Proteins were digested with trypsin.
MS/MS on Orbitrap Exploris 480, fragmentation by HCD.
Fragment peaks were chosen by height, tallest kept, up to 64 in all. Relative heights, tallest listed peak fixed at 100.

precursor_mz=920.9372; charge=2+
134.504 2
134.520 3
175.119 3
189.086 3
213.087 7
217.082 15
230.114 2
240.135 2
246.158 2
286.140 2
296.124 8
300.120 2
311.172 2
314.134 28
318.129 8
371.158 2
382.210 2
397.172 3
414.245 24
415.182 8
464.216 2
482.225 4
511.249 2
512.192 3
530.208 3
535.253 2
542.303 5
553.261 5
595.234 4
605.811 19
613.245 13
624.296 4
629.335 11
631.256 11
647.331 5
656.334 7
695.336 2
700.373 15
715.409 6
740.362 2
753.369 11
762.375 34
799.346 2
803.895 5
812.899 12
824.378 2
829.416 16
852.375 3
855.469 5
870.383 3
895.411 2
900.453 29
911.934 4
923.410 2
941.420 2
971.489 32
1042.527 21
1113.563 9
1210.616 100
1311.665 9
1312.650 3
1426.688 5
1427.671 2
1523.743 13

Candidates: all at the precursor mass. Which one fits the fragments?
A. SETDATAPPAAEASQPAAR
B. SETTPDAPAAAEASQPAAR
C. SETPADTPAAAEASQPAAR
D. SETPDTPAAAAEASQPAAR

SETPDTPAAAAEASQPAAR (D).

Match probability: 0.99
What each peak is: y13 (1210.616) | y16++ (762.375) | y10 (971.489) | y9 (900.453) | TPD internal (314.134) | y4 (414.245) | y11 (1042.527) | y13++ (605.811) | y8 (829.416) | y7 (700.373) | b2 (217.082) | y16 (1523.743) | b6-H2O (613.245) | y17++ (812.899) | y16-H2O++ (753.369) | b6 (631.256) | y6 (629.335) | y12 (1113.563) | y14 (1311.665) | b3 (318.129) | b4 (415.182) | TPD-H2O internal (296.124) | PD internal (213.087) | y14++ (656.334) | y17-H2O++ (803.895) | y15 (1426.688) | y14-H2O++ (647.331) | y5 (542.303) | PDTPAA internal (553.261) | precursor-H2O++ (911.934) | PDTPA internal (482.225) | b4-H2O (397.172) | y1 (175.119) | b9-H2O (852.375) | b5 (530.208) | b9 (870.383) | a2 (189.086) | PAAAA internal (382.210) | PAAA internal (311.172) | b10-H2O (923.410) | b10 (941.420) | b3-H2O (300.120) | PAAAAE internal (511.249) | b8 (799.346) | y2 (246.158) | PAA internal (240.135)